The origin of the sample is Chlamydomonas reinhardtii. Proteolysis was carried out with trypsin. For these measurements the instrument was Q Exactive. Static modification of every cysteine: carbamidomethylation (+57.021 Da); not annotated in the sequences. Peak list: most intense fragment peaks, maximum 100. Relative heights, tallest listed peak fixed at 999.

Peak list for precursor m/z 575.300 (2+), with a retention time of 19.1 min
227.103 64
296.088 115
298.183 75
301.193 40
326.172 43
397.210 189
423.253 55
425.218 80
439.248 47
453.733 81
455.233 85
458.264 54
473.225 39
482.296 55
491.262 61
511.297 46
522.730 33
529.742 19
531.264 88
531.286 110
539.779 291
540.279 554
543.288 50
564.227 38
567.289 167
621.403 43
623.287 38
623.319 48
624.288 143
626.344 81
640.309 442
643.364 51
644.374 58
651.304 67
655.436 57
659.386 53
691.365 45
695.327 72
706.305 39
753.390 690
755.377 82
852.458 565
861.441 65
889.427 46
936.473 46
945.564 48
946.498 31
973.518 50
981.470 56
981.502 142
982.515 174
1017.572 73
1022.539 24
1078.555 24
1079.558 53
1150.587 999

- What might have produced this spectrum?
  APEVINTYSR
Estimated probability: 99%
Competing matches: -

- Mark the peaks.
  326.172	PEV internal
397.210	b4+
425.218	y3+
491.262	y8++
531.264	y9-NH3++
539.779	y9++
623.287	y5-NH3+
640.309	y5+
753.390	y6+
852.458	y7+
981.502	y8+
1078.555	y9+

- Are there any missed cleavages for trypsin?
  None.

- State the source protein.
  Small ribosomal subunit protein uS19c (CHLRE_08g375250v5, A0A2K3DHN0), residues 40 to 49.

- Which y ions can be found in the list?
  y3, y5, y6, y7, y8 and y9.

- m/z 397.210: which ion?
  m/z 397.210, ion b4+, the first 4 residues (APEV), charge 1+.